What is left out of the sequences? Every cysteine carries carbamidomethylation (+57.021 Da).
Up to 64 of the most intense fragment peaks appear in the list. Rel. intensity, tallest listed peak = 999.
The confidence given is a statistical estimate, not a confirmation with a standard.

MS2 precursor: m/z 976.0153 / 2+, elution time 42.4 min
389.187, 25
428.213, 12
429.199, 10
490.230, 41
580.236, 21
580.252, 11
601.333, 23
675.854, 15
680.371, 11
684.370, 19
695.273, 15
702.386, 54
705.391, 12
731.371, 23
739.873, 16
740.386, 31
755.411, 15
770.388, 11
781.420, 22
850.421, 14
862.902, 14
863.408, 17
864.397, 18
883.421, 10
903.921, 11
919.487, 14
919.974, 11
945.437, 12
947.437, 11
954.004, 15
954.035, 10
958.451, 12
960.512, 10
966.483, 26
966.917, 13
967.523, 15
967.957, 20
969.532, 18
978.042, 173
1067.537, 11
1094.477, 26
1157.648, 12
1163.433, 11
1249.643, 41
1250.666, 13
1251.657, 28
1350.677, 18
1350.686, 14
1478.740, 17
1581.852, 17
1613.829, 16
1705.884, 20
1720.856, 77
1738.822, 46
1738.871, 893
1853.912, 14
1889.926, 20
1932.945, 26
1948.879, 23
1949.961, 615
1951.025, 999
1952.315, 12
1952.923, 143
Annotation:
mz,ion
680.371,y5
781.420,y6 +T
1249.643,y10
1350.686,y11 +T
675.854,y11^2+
1478.740,y12 +Q
739.873,y12^2+
1738.871,y14 +PY
919.487,y15^2+ +V
601.333,b5
702.386,b6 +T
731.371,y12-17^2+
1720.856,y14-18
684.370,b6-18
1951.025,precursor
490.230,internal PYQT
Suggested sequence: LVPYQTPEEITEKFTR, good
Modifications: none
Explained intensity: 58%
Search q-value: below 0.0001
Source protein: Dipeptidase (D1632_11860, A0A3M7L6U5)
Position in protein: 334-349
Precursor neutral mass: 1950.016 Da
Order taken from the database: P3-Y4, P7-I10, E12-R16

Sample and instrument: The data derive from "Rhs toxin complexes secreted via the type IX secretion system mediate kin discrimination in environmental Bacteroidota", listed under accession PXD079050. Organism(s): Chryseobacterium nematophagum. Sample conditions: material: culture supernatant (secreted proteins); time: overnight culture; extract: TCA precipitation. Digestion protease: trypsin. Spectra from timsTOF HT.